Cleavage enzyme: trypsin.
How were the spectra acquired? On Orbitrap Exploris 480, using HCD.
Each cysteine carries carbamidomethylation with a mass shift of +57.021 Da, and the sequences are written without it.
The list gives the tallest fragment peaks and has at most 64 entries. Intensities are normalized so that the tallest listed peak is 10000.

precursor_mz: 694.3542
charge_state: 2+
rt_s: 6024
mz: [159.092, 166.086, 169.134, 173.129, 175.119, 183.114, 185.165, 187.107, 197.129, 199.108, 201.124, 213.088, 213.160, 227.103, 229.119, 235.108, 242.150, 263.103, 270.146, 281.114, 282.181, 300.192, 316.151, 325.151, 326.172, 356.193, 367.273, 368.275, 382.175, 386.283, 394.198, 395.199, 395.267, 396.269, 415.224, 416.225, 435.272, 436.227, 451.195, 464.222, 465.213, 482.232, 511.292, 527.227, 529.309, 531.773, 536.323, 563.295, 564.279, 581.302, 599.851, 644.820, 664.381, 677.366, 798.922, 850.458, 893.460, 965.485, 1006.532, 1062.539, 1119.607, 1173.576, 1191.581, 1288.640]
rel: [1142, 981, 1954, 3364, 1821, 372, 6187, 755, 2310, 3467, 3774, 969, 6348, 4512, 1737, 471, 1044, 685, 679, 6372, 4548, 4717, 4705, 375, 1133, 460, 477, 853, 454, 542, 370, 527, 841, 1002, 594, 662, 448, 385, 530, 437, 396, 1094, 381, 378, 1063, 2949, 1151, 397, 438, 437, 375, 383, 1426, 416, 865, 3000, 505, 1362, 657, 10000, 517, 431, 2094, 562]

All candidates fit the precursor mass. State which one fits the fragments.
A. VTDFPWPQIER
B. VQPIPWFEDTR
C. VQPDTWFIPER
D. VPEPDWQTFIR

Answer: D (VPEPDWQTFIR). Count of matched b and y ions: 5 for A, 3 for B, 3 for C and 13 for D.

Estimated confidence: confident
Matched peaks:
- 1062.539: y8
- 850.458: y6
- 531.773: y8^2+
- 197.129: b2
- 1191.581: y9
- 169.134: a2
- 175.119: y1
- 664.381: y5
- 965.485: y7
- 536.323: y4
- 159.092: Imm-W
- 326.172: b3
- 1288.640: y10
- 435.272: y3
- 1173.576: y9-H2O
- 644.820: y10^2+
- 527.227: internal PDWQ